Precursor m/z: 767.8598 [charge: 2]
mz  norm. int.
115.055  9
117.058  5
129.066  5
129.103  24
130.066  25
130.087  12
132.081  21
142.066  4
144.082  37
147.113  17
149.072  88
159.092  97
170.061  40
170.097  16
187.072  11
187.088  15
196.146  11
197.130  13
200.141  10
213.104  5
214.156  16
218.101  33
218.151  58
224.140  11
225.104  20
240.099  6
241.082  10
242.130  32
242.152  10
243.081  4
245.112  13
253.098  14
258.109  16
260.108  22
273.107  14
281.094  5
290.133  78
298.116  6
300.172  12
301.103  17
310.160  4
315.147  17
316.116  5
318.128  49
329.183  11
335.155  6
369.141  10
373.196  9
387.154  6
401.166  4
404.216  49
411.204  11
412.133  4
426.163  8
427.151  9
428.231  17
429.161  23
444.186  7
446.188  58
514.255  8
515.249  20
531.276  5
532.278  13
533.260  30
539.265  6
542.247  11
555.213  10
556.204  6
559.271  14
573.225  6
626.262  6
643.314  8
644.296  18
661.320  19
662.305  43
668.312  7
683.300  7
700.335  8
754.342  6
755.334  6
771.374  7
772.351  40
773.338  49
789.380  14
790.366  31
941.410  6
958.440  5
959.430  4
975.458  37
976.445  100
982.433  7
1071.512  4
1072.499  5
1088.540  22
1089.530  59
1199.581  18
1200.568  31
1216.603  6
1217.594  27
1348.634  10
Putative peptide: WMQLWQEQ[Deamidated]GEAK
P(correct): 90%
Other candidates: WMQLWQ[Deamidated]EQGEAK (10%)
PTMs: deamidation on Q8
Calculated mass: 1533.6922 Da
Matched intensity: 61%
From protein: NT-3 growth factor receptor (NTRK3, Q16288)
Position in protein: 170-181
Taxon: Homo sapiens
Residues whose order the peaks leave open: G9-E10
Annotation (top candidate): 129.103 y1-H2O, 130.087 y1-NH3, 147.113 y1, 159.092 W immonium, 187.072 internal-Q[Deamidated]G, 200.141 y2-H2O, 214.156 internal-QL-CO, 218.151 y2, 240.099 internal-QE-H2O, 242.152 internal-QL, 258.109 internal-QE, 260.108 internal-MQ, 290.133 a2, 300.172 internal-LW, 315.147 internal-WQ, 316.116 internal-EQ[Deamidated]G, 318.128 b2, 329.183 y3-H2O, 369.141 internal-QEQ[Deamidated]-H2O, 387.154 internal-QEQ[Deamidated], 404.216 y4, 428.231 internal-QLW, 429.161 b3-NH3, 446.188 b3, 515.249 y5-H2O, 531.276 a4, 533.260 y5, 542.247 b4-NH3, 559.271 b4, 644.296 y6-H2O, 662.305 y6, 772.351 y7-H2O, 773.338 y7-NH3, 790.366 y7, 958.440 y8-H2O, 959.430 y8-NH3, 976.445 y8, 1071.512 y9-H2O, 1072.499 y9-NH3, 1089.530 y9, 1199.581 y10-H2O, 1200.568 y10-NH3, 1217.594 y10, 1348.634 y11

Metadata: Sample: Homo sapiens. Digestion enzyme: trypsin. The experiment used HCD for fragmentation.